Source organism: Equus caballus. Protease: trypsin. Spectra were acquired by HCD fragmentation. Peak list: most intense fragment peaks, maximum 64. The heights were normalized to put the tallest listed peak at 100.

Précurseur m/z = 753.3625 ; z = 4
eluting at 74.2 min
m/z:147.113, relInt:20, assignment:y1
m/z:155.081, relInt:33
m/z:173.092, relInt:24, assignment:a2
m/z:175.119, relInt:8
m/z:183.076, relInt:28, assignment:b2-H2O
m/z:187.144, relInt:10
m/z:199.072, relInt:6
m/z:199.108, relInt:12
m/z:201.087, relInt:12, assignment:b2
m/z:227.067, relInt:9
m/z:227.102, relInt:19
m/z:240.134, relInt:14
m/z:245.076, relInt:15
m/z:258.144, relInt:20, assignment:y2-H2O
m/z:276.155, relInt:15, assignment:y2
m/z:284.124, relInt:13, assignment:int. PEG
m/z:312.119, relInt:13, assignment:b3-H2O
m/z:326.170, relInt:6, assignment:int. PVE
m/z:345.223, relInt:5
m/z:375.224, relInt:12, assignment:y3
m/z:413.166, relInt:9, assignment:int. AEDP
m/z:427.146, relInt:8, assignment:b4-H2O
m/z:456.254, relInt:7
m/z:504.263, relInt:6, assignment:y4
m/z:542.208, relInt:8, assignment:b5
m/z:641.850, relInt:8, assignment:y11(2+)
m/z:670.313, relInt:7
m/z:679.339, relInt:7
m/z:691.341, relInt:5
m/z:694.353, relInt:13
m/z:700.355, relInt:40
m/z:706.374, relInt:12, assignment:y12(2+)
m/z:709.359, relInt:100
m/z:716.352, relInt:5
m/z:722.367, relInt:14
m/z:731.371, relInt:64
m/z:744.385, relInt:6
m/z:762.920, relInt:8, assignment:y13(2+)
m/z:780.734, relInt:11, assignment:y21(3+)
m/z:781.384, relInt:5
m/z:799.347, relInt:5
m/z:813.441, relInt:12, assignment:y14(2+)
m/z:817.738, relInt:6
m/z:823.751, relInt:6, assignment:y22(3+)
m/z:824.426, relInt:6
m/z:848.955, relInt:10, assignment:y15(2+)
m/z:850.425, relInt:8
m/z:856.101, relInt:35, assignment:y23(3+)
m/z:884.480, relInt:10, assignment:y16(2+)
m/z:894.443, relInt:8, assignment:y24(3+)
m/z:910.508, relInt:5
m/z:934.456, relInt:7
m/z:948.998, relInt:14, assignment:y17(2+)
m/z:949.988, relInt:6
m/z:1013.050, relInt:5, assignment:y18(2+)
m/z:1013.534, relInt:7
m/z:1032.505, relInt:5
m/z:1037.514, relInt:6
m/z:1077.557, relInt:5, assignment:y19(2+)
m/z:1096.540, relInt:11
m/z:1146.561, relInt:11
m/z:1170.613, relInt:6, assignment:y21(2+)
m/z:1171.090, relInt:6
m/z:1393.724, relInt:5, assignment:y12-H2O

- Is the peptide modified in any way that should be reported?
  Nope.

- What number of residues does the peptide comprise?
  Residues: 27.

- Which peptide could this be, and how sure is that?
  {"EAEDPEGEEKEAATLESERPLPVEVEK": 0.99}